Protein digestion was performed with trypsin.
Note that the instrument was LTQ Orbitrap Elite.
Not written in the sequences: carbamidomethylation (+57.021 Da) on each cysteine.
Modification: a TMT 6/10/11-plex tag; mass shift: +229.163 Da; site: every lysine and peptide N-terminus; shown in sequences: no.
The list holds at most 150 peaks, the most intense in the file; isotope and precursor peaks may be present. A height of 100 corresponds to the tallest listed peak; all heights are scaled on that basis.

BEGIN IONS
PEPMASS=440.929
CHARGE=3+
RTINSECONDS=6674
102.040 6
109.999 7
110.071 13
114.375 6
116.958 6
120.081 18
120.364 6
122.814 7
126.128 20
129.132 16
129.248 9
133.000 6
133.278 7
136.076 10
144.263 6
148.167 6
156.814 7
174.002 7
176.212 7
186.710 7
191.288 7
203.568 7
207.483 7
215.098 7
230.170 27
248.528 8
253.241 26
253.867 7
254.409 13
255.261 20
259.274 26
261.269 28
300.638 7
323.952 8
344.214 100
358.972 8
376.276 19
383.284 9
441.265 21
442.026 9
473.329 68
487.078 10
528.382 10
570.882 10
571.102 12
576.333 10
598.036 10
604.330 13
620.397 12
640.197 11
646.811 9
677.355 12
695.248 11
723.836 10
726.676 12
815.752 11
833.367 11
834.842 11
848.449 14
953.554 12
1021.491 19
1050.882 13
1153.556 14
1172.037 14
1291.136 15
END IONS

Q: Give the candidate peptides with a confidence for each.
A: NPYPFPK, strong

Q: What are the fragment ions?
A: imm. F at 120.08; reporter ion at 126.13; reporter ion at 129.13; imm. Y at 136.08; tag ion at 230.17; b1 at 344.21; y1 at 376.28; y2 at 473.33; a3 at 576.33; b3 at 604.33; y3 at 620.40; b5 at 848.45

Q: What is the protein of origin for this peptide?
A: Uncharacterized protein (MGAL_10B084806, A0A8B6GUZ7), residues 10 to 16.